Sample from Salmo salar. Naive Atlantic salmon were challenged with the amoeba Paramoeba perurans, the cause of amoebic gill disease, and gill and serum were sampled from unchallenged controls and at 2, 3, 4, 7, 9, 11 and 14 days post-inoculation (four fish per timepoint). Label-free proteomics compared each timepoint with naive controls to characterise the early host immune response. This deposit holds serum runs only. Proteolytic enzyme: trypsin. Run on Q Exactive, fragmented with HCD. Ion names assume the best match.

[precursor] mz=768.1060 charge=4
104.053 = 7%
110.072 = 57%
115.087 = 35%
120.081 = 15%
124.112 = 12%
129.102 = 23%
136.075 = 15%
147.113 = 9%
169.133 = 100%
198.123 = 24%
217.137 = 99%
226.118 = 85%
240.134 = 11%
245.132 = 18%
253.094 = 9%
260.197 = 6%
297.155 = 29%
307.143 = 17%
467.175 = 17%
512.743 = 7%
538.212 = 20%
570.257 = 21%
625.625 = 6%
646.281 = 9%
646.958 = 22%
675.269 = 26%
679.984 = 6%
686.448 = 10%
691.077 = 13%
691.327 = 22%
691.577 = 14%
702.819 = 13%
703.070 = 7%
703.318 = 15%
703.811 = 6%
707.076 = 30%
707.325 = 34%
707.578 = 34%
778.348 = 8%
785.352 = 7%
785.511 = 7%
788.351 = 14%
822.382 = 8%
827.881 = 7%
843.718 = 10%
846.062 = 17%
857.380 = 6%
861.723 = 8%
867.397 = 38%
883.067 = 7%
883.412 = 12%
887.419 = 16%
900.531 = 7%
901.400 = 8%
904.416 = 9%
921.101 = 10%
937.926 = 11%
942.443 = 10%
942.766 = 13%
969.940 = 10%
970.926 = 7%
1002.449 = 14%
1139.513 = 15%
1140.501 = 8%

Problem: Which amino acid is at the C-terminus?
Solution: K = lysine.

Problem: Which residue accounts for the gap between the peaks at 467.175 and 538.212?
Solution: A residue mass of 71.037, that of alanine (A), matches the observed gap of 71.037.

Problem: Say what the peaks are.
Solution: y1 (147.11), y2 (307.14), y3 (467.18), y4 (538.21), y5 (675.27), y6 (788.35), y7 (887.42), y8 (1002.45), y9 (1139.51), y9 2+ (570.26), y13 2+ (778.35), y14 2+ (827.88), y15 2+ (901.40), y16 2+ (969.94), y16 3+ (646.96), y21 3+ (843.72), y22 3+ (867.40), y24 3+ (942.44), y24 4+ (707.08), b2 (245.13), y1-H2O (129.10), b15-NH3 2+ (857.38), a2 (217.14), PQ-CO internal (198.12), PQ internal (226.12), HD internal (253.09), PQA internal (297.16), PQASFD internal (646.28), M immonium (104.05), H immonium (110.07), F immonium (120.08), y24 4+ M+1 (707.33), y24 4+ M+2 (707.58)

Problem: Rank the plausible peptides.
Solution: {"IMPQASFDQLHM(ox)VSETVHDVLHAC(cam)C(cam)K": 0.99}